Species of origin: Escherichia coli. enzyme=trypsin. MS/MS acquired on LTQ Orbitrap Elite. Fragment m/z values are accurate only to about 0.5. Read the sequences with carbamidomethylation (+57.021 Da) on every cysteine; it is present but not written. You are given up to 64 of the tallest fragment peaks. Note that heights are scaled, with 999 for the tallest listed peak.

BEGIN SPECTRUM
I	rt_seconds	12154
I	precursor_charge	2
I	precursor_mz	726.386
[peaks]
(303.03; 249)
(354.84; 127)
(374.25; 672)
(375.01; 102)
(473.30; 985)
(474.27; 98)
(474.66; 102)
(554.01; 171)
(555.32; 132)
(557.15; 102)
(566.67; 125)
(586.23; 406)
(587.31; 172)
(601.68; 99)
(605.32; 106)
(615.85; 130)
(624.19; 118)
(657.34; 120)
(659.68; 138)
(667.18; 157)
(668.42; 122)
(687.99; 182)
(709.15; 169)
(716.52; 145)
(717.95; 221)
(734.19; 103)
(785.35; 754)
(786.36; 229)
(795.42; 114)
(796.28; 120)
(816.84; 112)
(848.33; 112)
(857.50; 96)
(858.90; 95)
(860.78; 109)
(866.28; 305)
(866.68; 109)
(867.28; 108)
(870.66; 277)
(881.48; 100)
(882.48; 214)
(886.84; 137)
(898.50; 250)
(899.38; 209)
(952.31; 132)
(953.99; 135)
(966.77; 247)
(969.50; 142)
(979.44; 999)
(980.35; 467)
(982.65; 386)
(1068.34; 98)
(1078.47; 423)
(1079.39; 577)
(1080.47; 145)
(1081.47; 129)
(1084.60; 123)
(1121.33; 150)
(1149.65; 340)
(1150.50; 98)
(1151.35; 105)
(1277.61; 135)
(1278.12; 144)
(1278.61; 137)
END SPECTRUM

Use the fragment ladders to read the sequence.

Neutral precursor mass: 1450.757 Da, from m/z 726.386 at charge 2+.

With water plus a proton (19.018) as the starting point, the y ladder from the C-terminus reads:
y2 303.03: +284.01 = possibly F + H, or H + M(+15.99), or K/Q + R (order not shown)
y3 374.25: +71.22 = A
y4 473.30: +99.05 = V
y5 586.23: +112.93 = L/I
y6 657.34: +71.11 = A
y7 785.35: +128.01 = K/Q
y8 898.50: +113.15 = L/I
y9 969.50: +71.00 = A
y10 1084.60: +115.10 = D
Difference between MH+ and the last y ion: 367.16 = residues not identified by this step

b series, read from the N-terminus, starting from a proton (1.007):
b ion 554.01: +553.00 = residues not identified by this step
b ion 667.18: +113.17 = L/I
b ion 795.42: +128.24 = K/Q
b ion 866.28: +70.86 = A
b ion 979.44: +113.16 = L/I
b ion 1078.47: +99.03 = V
b ion 1149.65: +71.18 = A
b ion 1277.61: +127.96 = K/Q
Between the last b ion and the whole peptide (MH+ - H2O): 156.14 = R

Putting the steps together: [367.16]DAL(K/Q)ALVA(K/Q)R. This is not a full sequence. L = Leu or Ile.

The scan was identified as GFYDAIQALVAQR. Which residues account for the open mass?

367.16 = GFY (calculated 367.153)
Its calculated mass is 1450.757 Da, and the precursor gives 1450.757.

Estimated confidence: very strong
Peak assignments: 303.03 [y2]; 374.25 [y3]; 473.30 [y4]; 474.27 [y4 isotope]; 554.01 [b5]; 586.23 [y5]; 587.31 [y5 isotope]; 657.34 [y6]; 667.18 [b6]; 785.35 [y7]; 786.36 [y7 isotope]; 795.42 [b7]; 848.33 [b8-H2O]; 866.28 [b8]; 898.50 [y8]; 969.50 [y9]; 979.44 [b9]; 980.35 [b9 isotope]; 1078.47 [b10]; 1084.60 [y10]; 1149.65 [b11]; 1150.50 [b11 isotope]; 1277.61 [b12]